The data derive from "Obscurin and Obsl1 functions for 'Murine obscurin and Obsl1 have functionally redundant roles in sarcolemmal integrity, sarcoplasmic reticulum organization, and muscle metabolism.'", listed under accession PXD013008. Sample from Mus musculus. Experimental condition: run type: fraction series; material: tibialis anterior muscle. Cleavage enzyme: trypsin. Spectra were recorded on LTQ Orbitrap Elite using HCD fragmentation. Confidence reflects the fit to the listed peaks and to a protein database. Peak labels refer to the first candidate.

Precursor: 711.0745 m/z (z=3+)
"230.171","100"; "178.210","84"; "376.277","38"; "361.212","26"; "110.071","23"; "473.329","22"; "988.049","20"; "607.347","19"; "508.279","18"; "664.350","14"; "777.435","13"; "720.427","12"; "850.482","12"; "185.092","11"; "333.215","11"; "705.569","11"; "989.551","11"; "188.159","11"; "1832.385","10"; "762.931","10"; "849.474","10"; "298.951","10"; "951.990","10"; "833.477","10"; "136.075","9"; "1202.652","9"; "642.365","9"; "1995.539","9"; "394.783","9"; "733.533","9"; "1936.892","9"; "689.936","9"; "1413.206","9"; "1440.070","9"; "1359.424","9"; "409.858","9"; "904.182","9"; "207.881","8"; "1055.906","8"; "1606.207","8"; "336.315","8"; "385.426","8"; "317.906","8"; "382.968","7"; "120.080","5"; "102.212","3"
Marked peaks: F immonium at 120.08 | Y immonium at 136.08 | tag ion at 230.17 | a1 at 333.22 | b1 at 361.21 | y1 at 376.28 | b2 at 508.28 | b3 at 607.35 | b4 at 720.43 | y2 at 733.53 | y8(2+) at 762.93 | b5 at 849.47
Suggested sequence: (tmt)-MFVLEQEEYK(tmt)K(tmt) 99%
PTMs: a TMT 6/10/11-plex tag on the N-terminus, a TMT 6/10/11-plex tag on K10 and a TMT 6/10/11-plex tag on K11
Error: +0.6 ppm
Bond coverage: 7 of 10
Precursor neutral mass: 2130.202 Da